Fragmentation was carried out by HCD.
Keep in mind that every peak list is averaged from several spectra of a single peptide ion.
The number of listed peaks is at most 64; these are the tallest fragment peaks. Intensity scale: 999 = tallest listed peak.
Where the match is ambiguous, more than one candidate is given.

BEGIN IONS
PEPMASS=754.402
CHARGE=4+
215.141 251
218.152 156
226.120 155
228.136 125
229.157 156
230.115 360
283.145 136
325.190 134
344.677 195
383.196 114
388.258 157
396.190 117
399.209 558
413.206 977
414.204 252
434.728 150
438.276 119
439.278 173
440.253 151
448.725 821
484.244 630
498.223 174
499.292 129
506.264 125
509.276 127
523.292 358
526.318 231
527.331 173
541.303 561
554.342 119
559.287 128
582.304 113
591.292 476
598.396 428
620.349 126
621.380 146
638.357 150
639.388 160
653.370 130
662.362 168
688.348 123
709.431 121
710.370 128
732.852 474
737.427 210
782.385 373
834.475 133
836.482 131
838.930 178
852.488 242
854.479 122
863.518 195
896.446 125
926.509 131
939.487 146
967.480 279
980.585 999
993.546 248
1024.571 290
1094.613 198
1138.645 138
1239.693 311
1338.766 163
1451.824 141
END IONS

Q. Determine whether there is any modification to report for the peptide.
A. No, nothing to report.

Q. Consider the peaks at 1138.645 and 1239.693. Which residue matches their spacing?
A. The residue matching the gap of 101.048 is threonine (T), residue mass 101.048.

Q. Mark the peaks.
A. {"y2": 218.152, "y4": 388.258, "y6": 598.396, "y8": 863.518, "y10": 1138.645, "y11": 1239.693, "y11(2+)": 620.349, "y12": 1338.766, "y17(2+)": 926.509, "y19(2+)": 1024.571, "b5": 591.292, "b6": 688.348, "b6(2+)": 344.677, "b7(2+)": 413.206, "b8": 896.446, "b8(2+)": 448.725, "b9": 967.480, "b9(2+)": 484.244, "b11(2+)": 582.304, "b14(2+)": 732.852, "b15(2+)": 782.385, "b16(2+)": 838.930, "y7-NH3": 709.431, "a9": 939.487, "QP internal": 226.120, "PVAD internal": 383.196, "PVADD internal": 498.223}

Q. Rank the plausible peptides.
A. GRDVYPHAAPVADDVLVTFQHQPIGLAK
Probability correct: 0.99

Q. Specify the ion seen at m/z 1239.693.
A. mz=1239.693; ion=y11; description=the last 11 residues (TFQHQPIGLAK), charge 1+

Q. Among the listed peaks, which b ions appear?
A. b5, b6, b7, b8, b9, b11, b14, b15 and b16.

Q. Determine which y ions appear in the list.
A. y2, y4, y6, y8, y10, y11, y12, y17 and y19.